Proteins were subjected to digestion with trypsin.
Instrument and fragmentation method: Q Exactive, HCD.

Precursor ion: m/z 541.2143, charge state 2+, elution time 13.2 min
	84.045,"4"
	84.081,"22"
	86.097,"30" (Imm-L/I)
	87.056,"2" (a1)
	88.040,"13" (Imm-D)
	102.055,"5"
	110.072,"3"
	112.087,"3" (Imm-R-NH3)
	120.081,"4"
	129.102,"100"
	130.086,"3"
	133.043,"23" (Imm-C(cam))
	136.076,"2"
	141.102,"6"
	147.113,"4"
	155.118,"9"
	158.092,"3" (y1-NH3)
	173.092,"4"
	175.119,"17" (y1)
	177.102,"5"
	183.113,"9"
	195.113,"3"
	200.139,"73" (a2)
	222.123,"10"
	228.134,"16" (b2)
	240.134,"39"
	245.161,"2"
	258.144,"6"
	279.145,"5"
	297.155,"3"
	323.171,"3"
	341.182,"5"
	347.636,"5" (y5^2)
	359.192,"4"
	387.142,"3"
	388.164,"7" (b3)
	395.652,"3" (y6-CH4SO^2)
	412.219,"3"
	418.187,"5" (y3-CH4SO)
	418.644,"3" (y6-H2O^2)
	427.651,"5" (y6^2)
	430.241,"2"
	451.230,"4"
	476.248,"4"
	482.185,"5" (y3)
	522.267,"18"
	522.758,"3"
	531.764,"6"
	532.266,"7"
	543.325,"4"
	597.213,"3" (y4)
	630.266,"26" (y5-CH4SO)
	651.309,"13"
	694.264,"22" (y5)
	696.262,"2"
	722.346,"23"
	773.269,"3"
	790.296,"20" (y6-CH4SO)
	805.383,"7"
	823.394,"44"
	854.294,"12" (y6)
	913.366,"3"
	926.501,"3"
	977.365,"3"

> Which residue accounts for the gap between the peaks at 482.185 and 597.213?
It works out to 115.028, which fits aspartate (D) (residue mass 115.027).

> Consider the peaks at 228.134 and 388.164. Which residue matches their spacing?
A gap of 160.030 fits cysteine (C) with carbamidomethylation, residue mass 160.031.

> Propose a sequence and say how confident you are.
1. NIC(+57.02)PDC(+57.02)M(+15.99)R, high
Likely also present: EKTAEAFER, charge 2, m/z 540.77; its peaks: b2 258.144, b3 359.192, y3 451.230, y4 522.267, y5 651.309, y6 722.346, y7 823.394